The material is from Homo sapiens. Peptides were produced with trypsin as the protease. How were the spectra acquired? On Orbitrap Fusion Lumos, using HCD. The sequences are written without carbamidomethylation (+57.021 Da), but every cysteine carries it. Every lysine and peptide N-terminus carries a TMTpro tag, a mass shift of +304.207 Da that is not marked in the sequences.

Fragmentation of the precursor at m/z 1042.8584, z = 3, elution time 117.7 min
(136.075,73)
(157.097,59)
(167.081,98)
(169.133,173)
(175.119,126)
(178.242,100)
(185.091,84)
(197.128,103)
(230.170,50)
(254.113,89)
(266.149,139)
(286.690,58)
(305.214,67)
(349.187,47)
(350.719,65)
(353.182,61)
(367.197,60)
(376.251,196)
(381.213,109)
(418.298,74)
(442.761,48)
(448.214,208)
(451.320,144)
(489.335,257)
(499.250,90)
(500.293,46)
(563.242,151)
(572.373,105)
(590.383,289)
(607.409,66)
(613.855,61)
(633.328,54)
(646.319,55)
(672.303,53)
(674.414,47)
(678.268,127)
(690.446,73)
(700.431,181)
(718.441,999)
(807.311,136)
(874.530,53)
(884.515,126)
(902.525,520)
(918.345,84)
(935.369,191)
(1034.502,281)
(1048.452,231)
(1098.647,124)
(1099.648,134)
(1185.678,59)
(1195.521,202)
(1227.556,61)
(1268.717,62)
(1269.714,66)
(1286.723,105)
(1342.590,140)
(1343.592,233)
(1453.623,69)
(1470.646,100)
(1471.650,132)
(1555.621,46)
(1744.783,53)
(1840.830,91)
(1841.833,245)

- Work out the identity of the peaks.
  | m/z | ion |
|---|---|
| 175.119 | y1 |
| 448.214 | y4 |
| 563.242 | y5 |
| 678.268 | y6 |
| 807.311 | y7 |
| 935.369 | y8 |
| 1048.452 | y9 |
| 1195.521 | y10 |
| 1342.590 | y11 |
| 1470.646 | y12 |
| 1840.830 | y16 |
| 376.251 | b1 |
| 489.335 | b2 |
| 590.383 | b3 |
| 718.441 | b4 |
| 902.525 | b6 |
| 1098.647 | b8 |
| 1185.678 | b9 |
| 1286.723 | b10 |
| 918.345 | y8-NH3 |
| 1453.623 | y12-NH3 |
| 572.373 | b3-H2O |
| 700.431 | b4-H2O |
| 884.515 | b6-H2O |
| 1268.717 | b10-H2O |
| 690.446 | a4 |
| 874.530 | a6 |
| 157.097 | int PS-CO |
| 167.081 | int PS-H2O |
| 169.133 | int PV-CO |
| 185.091 | int PS |
| 197.128 | int PV |
| 381.213 | int PSPV |
| 499.250 | int PSSVQ |
| 646.319 | int PSSVQF |
| 305.214 | intact tag |
| 1099.648 | b8 iso1 |
| 1269.714 | b10-H2O iso1 |
| 1471.650 | y12 iso1 |

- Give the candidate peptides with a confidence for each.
  ALTQPSPVSTPSSVQFFLQEDDSADR (0.99)

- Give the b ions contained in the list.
  b1, b2, b3, b4, b6, b8, b9 and b10.

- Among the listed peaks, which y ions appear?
  y1, y4, y5, y6, y7, y8, y9, y10, y11, y12 and y16.